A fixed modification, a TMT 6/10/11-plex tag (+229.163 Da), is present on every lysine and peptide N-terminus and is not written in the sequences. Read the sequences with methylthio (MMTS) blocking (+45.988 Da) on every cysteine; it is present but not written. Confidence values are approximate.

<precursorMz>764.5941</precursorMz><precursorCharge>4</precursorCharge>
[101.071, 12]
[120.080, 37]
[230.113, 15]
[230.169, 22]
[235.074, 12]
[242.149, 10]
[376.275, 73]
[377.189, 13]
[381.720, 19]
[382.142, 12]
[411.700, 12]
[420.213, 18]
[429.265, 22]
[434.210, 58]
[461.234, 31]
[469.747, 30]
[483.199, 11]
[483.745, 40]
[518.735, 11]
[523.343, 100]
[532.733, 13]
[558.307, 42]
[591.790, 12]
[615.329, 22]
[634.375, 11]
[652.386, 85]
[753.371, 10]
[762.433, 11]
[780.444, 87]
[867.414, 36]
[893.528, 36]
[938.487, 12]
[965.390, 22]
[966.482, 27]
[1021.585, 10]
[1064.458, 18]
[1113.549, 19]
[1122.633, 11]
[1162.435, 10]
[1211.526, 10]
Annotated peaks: y(1) +K 376.275 | y(2) +F 523.343 | y(3) +E 652.386 | y(4) +Q 780.444 | y(5) +I 893.528 | y(6) +Q 1021.585 | y(7) +T 1122.633 | b(3) +AGA 429.265 | b(4) +E 558.307 | b(5) +G 615.329 | b(9) 1162.435 | y(3)-H2O 634.375 | y(4)-H2O 762.433 | y(4)-H2O 2+ 381.720 | b(8)-H3PO4 965.390 | b(9)-H3PO4 1064.458 | b(10)-H3PO4 1211.526 | internal QT 230.113 | internal SM[Oxidation] 235.074 | internal QI 242.149 | internal FSM[Oxidation] 382.142 | imm(Q) 101.071 | imm(F) 120.080 | intact tag 230.169
Rank 1: AGAEGS[Phospho]S[Phospho]NVFSM[Oxidation]FDQTQIQEFK
Confidence: 0.99
Runners-up: -
Mods: phosphorylation on S6, phosphorylation on S7 and oxidation on M12; Matched intensity: 67%; Bonds covered: 11 of 21; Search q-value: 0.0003; From protein: Myosin regulatory light chain 11 (Myl11, P97457); Measured neutral mass: 3054.347 Da; Order taken from the database: A1-A3, S6-V9, F10-Q15

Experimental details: Source organism: Mus musculus. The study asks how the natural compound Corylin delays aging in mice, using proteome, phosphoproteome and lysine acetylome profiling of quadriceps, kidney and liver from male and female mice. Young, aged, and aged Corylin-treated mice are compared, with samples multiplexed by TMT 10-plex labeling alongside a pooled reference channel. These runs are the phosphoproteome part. Cleaved with trypsin. Acquisition instrument: Orbitrap Fusion Lumos.